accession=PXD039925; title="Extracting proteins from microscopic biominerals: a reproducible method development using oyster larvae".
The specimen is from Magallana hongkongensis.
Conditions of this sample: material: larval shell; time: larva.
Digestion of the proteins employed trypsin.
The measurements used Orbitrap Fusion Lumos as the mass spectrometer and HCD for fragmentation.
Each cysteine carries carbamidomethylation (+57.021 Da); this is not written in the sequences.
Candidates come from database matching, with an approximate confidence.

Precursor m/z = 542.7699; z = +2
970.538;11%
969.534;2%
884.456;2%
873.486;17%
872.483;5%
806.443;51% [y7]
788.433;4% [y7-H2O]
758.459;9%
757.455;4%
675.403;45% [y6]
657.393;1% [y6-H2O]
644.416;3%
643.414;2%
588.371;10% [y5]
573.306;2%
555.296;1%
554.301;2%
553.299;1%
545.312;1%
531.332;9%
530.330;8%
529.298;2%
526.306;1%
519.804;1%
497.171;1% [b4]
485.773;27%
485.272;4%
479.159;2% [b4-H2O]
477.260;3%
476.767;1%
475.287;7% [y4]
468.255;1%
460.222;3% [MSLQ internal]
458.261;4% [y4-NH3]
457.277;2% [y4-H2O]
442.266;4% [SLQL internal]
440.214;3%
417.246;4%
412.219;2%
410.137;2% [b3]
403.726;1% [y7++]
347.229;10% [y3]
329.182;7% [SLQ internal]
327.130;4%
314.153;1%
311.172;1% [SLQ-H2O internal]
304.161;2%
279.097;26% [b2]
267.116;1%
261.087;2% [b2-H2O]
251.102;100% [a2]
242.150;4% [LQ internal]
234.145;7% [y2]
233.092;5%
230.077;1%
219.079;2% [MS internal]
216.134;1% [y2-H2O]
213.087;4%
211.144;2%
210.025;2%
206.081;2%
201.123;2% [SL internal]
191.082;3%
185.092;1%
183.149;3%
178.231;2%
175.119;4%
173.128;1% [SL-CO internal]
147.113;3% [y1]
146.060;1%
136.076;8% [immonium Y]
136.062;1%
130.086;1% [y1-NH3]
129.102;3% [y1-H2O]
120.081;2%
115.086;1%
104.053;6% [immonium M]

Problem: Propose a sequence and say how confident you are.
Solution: DYMSLQLSK [0.99]

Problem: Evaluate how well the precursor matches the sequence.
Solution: The error is -1.7 ppm relative to the theoretical m/z of 542.7708.

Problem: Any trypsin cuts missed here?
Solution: Count: 0.

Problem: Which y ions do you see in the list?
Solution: y1, y2, y3, y4, y5, y6 and y7.